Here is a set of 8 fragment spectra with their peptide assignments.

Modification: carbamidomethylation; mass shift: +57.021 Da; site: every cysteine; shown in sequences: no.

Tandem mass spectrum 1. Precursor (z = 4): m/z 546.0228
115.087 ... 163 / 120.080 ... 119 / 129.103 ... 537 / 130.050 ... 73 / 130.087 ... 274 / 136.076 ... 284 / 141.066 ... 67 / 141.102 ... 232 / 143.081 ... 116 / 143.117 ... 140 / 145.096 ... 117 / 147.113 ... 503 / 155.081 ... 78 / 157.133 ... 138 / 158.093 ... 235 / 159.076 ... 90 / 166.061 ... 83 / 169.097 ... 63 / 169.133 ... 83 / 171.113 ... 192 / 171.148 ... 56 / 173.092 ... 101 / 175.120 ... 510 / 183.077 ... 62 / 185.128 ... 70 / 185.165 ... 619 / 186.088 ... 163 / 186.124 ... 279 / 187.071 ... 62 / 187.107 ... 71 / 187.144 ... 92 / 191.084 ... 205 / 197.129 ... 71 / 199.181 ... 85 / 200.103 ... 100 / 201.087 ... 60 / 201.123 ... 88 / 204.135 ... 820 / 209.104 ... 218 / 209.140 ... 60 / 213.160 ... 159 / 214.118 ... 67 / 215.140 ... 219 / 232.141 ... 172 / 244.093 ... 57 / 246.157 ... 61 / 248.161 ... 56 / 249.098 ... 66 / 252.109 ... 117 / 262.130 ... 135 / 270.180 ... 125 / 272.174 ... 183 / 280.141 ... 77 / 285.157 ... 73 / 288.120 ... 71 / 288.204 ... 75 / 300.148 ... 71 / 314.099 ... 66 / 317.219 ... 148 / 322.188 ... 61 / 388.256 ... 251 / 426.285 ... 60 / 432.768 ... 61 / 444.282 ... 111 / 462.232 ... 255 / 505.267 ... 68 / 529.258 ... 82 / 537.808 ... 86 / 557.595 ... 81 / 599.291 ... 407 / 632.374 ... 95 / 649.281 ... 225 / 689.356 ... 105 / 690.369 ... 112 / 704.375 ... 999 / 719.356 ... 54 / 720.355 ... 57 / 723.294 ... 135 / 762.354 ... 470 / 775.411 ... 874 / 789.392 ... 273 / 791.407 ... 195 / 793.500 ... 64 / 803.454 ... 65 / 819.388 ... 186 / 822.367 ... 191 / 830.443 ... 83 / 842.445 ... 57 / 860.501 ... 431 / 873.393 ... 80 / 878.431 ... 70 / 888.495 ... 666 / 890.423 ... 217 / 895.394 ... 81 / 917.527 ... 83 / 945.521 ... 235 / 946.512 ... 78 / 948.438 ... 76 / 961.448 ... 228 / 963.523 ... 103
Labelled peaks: 175.120 y1, 232.141 y2, 462.232 y4, 599.291 y5, 300.148 y5(2+), 762.354 y6, 890.423 y7, 961.448 y8, 557.595 y14(3+), 213.160 b2, 158.093 y1-NH3, 873.393 y7-NH3, 529.258 y9-NH3(2+), 185.165 a2, 285.157 int(VNA), 288.120 int(TEG), 322.188 int(AIH), 136.076 Imm-Y
Suggested sequence: LVNAIHNEDTLAQYHTEGR
Assignment confidence: high, 99%
Calculated monoisotopic mass: 2180.0610 Da

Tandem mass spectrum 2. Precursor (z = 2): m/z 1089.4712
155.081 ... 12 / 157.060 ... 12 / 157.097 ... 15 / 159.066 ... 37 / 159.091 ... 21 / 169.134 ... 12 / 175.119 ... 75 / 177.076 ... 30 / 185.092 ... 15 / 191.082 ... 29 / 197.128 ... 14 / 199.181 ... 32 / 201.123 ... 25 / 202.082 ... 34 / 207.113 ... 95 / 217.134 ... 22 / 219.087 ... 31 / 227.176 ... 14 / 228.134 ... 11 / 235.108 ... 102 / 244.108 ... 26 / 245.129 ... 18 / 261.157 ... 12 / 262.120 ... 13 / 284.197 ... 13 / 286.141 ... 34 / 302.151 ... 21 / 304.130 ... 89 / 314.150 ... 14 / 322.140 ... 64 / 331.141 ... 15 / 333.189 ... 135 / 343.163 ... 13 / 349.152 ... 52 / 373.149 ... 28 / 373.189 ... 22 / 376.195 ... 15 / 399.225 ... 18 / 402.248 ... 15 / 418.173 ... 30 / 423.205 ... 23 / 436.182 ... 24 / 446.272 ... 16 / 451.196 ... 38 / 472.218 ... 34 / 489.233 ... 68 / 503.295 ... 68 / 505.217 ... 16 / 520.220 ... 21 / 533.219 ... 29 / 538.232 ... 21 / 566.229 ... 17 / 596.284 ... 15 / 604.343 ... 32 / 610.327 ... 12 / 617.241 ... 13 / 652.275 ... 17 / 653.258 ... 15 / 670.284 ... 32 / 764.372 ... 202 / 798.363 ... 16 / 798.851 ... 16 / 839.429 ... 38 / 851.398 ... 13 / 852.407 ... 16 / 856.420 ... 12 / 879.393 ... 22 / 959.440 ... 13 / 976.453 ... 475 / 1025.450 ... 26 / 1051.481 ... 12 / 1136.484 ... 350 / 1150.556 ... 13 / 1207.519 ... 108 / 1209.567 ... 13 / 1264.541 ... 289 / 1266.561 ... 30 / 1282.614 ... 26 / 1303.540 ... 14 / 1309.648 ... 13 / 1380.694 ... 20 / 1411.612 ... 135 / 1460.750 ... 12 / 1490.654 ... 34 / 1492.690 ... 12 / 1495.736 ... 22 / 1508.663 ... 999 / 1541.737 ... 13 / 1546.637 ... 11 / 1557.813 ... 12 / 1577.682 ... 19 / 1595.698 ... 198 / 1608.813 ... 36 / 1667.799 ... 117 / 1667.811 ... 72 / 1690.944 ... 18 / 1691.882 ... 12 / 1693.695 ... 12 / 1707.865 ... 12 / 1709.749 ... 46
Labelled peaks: 175.119 y1, 333.189 y3, 446.272 y4, 503.295 y5, 604.343 y6, 764.372 y7, 879.393 y8, 976.453 y9, 1136.484 y10, 1207.519 y11, 1264.541 y12, 1411.612 y13, 1508.663 y14, 1595.698 y15, 1709.749 y16, 235.108 b2, 322.140 b3, 670.284 b6, 1490.654 y14-H2O, 1577.682 y15-H2O, 304.130 b3-H2O, 451.196 b4-H2O, 566.229 b5-NH3, 652.275 b6-H2O, 653.258 b6-NH3, 207.113 a2, 157.097 int(SP-CO), 185.092 int(SP), 202.082 int(NS), 217.134 int(PF-CO), 228.134 int(GIG), 245.129 int(PF), 262.120 int(FN), 302.151 int(PFG), 331.141 int(SFN-H2O), 349.152 int(SFN), 373.189 int(PFGA), 436.182 int(SFNS), 533.219 int(PFGAC)
Suggested sequence: SFSFNSPFGACPDCTGIGTR
Assignment confidence: high, 99%
Calculated monoisotopic mass: 2176.9306 Da

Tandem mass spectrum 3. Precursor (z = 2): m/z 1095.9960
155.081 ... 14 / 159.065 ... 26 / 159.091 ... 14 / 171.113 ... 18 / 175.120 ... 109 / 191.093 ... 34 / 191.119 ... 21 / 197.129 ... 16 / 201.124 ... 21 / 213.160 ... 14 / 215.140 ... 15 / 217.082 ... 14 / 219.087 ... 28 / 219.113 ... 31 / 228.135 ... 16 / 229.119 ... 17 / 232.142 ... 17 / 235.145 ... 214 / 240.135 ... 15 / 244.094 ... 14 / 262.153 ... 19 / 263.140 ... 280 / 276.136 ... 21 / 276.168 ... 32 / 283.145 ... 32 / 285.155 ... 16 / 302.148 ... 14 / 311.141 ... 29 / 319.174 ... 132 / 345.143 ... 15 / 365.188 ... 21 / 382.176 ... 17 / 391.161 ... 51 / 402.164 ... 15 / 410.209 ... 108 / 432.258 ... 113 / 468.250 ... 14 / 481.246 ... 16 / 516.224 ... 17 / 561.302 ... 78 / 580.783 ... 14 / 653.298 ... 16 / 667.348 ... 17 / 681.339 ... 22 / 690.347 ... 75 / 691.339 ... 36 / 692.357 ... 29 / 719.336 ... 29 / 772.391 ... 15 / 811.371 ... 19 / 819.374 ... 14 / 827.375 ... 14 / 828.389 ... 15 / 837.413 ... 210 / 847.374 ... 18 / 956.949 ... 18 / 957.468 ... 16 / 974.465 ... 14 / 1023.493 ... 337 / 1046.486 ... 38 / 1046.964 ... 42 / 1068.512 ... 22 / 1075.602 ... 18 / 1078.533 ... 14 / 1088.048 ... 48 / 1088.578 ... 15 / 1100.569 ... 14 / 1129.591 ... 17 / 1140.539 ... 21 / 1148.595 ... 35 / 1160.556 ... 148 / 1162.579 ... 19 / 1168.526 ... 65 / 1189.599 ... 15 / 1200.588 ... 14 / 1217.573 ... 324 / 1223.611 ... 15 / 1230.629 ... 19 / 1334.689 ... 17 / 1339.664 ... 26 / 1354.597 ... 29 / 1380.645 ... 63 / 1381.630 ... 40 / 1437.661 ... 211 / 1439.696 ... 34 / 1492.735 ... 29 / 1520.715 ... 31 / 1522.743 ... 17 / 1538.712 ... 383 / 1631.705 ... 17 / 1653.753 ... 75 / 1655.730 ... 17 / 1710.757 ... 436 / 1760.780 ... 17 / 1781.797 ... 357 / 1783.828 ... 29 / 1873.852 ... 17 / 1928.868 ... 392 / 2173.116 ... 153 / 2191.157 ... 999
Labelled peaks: 175.120 y1, 262.153 y2, 319.174 y3, 432.258 y4, 561.302 y5, 690.347 y6, 837.413 y7, 1023.493 y8, 1160.556 y9, 580.783 y9(2+), 1217.573 y10, 1380.645 y11, 1437.661 y12, 719.336 y12(2+), 1538.712 y13, 1653.753 y14, 827.375 y14(2+), 1710.757 y15, 1781.797 y16, 1928.868 y17, 263.140 b2, 410.209 b3, 481.246 b4, 653.298 b6, 811.371 b8, 1168.526 b11, 1354.597 b12, 302.148 y3-NH3, 1520.715 y13-H2O, 847.374 y15-NH3(2+), 235.145 a2, 171.113 int(IG), 191.119 int(FA-CO), 217.082 int(DT), 219.113 int(FA), 244.094 int(AGD), 276.136 int(FAG), 283.145 int(YF-CO), 311.141 int(YF), 345.143 int(AGDT), 382.176 int(YFA), 391.161 int(FAGD), 159.091 Imm-W
Suggested sequence: VYFAGDTGYGHWFEEIGSR
Assignment confidence: high, 99%
Calculated monoisotopic mass: 2189.9807 Da

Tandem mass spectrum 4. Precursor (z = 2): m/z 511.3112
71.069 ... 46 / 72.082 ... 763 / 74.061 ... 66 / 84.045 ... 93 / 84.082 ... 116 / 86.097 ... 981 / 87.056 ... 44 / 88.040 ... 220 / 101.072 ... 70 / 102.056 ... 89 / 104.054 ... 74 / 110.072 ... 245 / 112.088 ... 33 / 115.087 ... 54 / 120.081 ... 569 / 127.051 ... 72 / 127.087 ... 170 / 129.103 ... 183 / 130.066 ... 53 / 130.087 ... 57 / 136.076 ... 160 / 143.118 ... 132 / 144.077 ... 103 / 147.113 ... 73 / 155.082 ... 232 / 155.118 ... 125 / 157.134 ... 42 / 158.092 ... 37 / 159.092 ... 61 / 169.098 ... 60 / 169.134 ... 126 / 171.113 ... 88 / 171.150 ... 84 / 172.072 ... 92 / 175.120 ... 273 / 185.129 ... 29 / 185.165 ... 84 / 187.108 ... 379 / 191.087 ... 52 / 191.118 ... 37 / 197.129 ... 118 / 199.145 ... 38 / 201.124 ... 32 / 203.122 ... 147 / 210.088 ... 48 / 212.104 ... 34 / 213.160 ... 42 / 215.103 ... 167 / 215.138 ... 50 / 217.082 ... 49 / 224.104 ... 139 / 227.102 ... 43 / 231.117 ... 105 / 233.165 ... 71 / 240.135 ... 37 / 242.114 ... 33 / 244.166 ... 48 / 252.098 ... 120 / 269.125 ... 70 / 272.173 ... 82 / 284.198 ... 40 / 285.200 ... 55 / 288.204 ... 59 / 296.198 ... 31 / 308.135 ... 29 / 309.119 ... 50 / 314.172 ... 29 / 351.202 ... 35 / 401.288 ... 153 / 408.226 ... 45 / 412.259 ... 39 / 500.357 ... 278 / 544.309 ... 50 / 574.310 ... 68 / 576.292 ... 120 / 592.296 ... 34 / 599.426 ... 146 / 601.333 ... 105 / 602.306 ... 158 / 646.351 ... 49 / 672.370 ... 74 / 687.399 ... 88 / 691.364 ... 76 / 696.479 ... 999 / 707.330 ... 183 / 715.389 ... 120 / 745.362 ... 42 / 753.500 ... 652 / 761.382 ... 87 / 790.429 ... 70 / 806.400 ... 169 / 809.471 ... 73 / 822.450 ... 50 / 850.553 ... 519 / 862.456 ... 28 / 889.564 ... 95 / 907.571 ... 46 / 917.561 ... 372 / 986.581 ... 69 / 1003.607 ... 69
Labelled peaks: 175.120 y1, 288.204 y2, 401.288 y3, 500.357 y4, 599.426 y5, 696.479 y6, 753.500 y7, 850.553 y8, 907.571 y9, 172.072 b2, 269.125 b3, 158.092 y1-NH3, 252.098 b3-NH3, 308.135 b4-H2O, 309.119 b4-NH3, 87.056 a1, 144.077 a2, 127.087 int(GP-CO), 155.082 int(GP), 169.134 int(PV-CO), 171.150 int(VV-CO), 185.165 int(VL-CO), 197.129 int(PV), 199.145 int(VV), 212.104 int(GPG), 213.160 int(VL), 296.198 int(PVV), 351.202 int(PGPV), 72.082 Imm-V, 86.097 Imm-L/I, 112.088 Imm-R-NH3
Suggested sequence: NGPGPVVLLR
Assignment confidence: high, 99%
Calculated monoisotopic mass: 1020.6080 Da

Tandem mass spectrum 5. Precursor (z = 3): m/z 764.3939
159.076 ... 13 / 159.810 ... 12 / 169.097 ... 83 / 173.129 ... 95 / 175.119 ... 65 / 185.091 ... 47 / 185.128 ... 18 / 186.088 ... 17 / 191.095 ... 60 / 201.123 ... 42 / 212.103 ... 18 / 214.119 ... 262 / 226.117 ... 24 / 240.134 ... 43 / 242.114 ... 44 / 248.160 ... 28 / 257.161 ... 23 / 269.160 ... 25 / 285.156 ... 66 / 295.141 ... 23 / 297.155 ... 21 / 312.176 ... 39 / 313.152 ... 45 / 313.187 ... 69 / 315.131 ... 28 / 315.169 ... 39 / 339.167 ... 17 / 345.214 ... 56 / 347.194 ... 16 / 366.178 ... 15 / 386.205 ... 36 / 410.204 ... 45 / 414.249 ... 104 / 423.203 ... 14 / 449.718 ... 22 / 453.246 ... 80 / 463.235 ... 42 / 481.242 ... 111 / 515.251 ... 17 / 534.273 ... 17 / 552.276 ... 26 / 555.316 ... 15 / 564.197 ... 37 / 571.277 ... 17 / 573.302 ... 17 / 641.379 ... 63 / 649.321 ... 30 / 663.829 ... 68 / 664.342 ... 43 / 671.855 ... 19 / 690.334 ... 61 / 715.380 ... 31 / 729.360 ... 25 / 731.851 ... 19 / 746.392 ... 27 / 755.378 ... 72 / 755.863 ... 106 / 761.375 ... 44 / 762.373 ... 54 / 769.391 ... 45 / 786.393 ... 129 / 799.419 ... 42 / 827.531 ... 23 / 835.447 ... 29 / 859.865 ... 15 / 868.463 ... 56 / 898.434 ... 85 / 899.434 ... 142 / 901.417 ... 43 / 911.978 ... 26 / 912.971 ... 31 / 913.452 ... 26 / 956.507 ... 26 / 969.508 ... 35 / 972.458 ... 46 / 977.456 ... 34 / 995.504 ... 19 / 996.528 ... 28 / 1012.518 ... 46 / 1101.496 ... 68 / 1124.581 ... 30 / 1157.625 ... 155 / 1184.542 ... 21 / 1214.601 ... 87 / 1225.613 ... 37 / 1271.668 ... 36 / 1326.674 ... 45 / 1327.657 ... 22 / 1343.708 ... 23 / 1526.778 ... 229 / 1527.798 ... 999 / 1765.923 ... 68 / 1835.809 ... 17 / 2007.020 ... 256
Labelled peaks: 175.119 y1, 414.249 y4, 257.161 y5(2+), 641.379 y7, 835.447 y9, 1157.625 y13, 1271.668 y15, 671.855 y16(2+), 715.380 y17(2+), 1526.778 y18, 799.419 y19(2+), 1765.923 y21, 911.978 y22(2+), 2007.020 y24, 214.119 b3, 285.156 b4, 755.378 y18-NH3(2+), 995.504 y24-NH3(2+), 186.088 int(AGG), 212.103 int(GGP), 240.134 int(AAP), 242.114 int(PSG), 297.155 int(GPAA), 313.152 int(APSG), 339.167 int(PSGP), 410.204 int(PSGPA), 481.242 int(PSGPAA)
Suggested sequence: AAAAPSGPAAPSAGGPPGAGHGAVPAAR
Assignment confidence: high, 99%
Calculated monoisotopic mass: 2290.1567 Da

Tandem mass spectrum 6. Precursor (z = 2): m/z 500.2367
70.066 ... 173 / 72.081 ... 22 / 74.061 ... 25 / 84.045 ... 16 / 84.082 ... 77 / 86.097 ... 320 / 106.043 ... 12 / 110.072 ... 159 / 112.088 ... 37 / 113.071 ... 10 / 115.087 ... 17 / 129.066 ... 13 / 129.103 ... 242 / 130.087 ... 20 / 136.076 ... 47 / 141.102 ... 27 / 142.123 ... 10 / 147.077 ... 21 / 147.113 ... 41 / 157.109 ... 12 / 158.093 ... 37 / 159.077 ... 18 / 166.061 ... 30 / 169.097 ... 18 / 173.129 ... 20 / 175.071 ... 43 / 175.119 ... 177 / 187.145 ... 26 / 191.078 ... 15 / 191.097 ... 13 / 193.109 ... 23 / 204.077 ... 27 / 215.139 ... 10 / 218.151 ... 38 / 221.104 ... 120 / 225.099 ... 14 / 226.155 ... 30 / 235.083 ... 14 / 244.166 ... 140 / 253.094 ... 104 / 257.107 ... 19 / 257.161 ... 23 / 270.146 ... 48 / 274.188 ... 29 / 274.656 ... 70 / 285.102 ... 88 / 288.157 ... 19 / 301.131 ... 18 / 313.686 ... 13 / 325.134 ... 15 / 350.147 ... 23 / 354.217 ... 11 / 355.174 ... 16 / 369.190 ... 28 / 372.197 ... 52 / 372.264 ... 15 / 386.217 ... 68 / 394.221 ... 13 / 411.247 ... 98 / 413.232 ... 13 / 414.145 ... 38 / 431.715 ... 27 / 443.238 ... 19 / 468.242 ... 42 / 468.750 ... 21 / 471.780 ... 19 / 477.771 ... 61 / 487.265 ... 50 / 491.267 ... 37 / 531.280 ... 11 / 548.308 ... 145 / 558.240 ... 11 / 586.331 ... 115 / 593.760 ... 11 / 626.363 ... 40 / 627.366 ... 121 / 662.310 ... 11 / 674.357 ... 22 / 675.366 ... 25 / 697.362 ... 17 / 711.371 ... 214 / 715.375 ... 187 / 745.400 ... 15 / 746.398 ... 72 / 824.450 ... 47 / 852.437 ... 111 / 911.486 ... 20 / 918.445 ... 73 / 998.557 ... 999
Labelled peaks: 175.119 y1, 386.217 y4, 487.265 y5, 586.331 y6, 715.375 y7, 852.437 y8, 285.102 b2, 414.145 b3, 257.107 b4(2+), 157.109 y1-H2O, 158.093 y1-NH3, 369.190 y4-NH3, 697.362 y7-H2O, 221.104 b2-CH4SO, 350.147 b3-CH4SO, 468.242 precursor-CH4SO(2+), 70.066 Imm-P, 72.081 Imm-V, 74.061 Imm-T, 84.045 Imm-E-H2O, 110.072 Imm-H, 112.088 Imm-R-NH3
Suggested sequence: M(ox)HEVTPGGR
Assignment confidence: high, 99%
Calculated monoisotopic mass: 998.4604 Da

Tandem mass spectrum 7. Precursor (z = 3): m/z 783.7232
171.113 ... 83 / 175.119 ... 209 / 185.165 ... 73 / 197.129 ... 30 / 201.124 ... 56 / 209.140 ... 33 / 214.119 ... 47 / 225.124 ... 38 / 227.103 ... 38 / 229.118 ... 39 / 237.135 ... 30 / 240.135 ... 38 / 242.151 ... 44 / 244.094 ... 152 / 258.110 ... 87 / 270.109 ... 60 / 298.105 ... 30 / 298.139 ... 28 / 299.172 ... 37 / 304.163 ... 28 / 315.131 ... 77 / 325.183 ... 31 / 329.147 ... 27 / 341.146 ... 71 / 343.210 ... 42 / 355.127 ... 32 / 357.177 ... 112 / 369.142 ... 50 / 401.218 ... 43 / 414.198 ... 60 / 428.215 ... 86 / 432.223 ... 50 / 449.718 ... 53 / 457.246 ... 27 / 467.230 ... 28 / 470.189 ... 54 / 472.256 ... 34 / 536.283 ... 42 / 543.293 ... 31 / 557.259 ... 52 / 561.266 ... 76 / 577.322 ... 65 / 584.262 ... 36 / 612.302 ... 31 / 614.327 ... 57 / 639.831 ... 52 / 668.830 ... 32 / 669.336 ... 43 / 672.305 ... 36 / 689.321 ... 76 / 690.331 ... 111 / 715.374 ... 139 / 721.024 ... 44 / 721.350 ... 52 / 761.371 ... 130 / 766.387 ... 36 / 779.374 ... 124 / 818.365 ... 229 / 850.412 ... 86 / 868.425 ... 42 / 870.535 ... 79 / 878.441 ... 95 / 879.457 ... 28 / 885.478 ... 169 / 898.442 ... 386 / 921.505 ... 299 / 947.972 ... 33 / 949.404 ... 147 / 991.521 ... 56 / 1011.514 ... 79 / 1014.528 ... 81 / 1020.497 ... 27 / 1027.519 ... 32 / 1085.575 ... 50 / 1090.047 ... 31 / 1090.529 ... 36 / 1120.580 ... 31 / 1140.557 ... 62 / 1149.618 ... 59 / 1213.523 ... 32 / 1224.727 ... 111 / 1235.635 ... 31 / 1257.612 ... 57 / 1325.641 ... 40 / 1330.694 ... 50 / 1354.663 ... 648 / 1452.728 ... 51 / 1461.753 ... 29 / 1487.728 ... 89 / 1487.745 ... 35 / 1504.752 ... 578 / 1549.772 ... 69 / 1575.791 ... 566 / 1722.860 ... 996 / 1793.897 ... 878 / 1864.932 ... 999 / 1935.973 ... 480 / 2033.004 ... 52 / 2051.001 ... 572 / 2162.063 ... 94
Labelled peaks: 175.119 y1, 343.210 y3, 577.322 y5, 921.505 y8, 1149.618 y10, 639.831 y11(2+), 1504.752 y13, 1575.791 y14, 1722.860 y15, 1793.897 y16, 1864.932 y17, 1935.973 y18, 2051.001 y19, 171.113 b2, 299.172 b3, 414.198 b4, 1487.728 y13-NH3, 2033.004 y19-H2O, 467.230 b5-H2O, 201.124 int(ID-CO), 214.119 int(AAA), 227.103 int(PE), 229.118 int(ID), 242.151 int(LQ), 244.094 int(QD), 258.110 int(DAA), 298.139 int(APE), 315.131 int(QDA), 329.147 int(DAAA), 357.177 int(LQD), 428.215 int(LQDA), 584.262 int(PEEID)
Suggested sequence: GLQDAAAFAPEEIDTSRPHPAR
Assignment confidence: high, 99%
Calculated monoisotopic mass: 2348.1509 Da

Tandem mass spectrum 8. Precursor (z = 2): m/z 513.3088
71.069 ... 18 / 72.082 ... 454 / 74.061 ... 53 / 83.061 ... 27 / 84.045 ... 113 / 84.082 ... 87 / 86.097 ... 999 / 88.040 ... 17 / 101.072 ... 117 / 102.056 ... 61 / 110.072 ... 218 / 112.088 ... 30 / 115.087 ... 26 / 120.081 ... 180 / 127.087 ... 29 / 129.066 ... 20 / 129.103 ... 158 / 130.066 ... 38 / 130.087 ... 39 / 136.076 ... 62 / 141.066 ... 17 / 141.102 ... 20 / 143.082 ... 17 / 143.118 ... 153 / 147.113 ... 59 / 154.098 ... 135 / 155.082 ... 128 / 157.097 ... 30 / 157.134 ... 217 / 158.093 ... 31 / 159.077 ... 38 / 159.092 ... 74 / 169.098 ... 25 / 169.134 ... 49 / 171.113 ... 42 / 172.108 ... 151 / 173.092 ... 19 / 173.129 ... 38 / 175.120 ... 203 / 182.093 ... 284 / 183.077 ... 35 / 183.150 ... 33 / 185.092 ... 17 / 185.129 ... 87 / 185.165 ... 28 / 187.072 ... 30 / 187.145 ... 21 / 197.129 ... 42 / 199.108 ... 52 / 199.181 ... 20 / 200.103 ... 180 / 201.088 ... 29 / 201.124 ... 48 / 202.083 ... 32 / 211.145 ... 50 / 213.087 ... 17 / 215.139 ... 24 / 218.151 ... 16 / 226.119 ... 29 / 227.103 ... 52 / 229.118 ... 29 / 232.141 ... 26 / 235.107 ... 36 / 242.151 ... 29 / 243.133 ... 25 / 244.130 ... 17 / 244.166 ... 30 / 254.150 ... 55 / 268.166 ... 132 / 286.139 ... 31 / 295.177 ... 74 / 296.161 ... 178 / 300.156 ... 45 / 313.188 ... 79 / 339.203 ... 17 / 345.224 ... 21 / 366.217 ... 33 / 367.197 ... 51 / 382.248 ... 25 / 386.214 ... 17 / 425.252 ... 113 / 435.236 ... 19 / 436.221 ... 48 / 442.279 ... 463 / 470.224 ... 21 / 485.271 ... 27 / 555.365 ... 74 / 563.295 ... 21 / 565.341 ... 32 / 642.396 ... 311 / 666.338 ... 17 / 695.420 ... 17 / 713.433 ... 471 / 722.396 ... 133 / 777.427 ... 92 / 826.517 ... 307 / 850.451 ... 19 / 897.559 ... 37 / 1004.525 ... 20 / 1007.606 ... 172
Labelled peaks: 175.120 y1, 232.141 y2, 345.224 y3, 442.279 y4, 555.365 y5, 642.396 y6, 713.433 y7, 826.517 y8, 897.559 y9, 200.103 b2, 313.188 b3, 158.093 y1-NH3, 425.252 y4-NH3, 695.420 y7-H2O, 182.093 b2-H2O, 183.077 b2-NH3, 295.177 b3-H2O, 296.161 b3-NH3, 366.217 b4-H2O, 367.197 b4-NH3, 101.072 a1, 172.108 a2, 141.066 int(AS-H2O), 143.118 int(LG-CO), 157.134 int(AI-CO), 159.077 int(AS), 171.113 int(LG), 173.129 int(SI-CO), 183.150 int(IP-CO), 185.129 int(AI), 201.124 int(SI), 211.145 int(IP), 268.166 int(PLG), 84.045 Imm-Q-NH3, 86.097 Imm-L/I, 112.088 Imm-R-NH3
Suggested sequence: QAIASIPLGR
Assignment confidence: high, 99%
Calculated monoisotopic mass: 1024.6029 Da

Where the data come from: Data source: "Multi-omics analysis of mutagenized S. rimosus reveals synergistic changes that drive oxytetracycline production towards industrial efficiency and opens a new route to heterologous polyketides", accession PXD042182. Biological source: Streptomyces rimosus subsp. rimosus. Glass-bead lysis in ammonium bicarbonate, trifluoroethanol, DTT/iodoacetamide, trypsin digestion, SepPak cleanup; nanoLC C18 67 min gradient on Q Exactive Plus, data-dependent top 10 HCD; MaxQuant label-free quantification. Digest: trypsin. Fragments with a clear isotope pattern were recalculated as singly charged ions.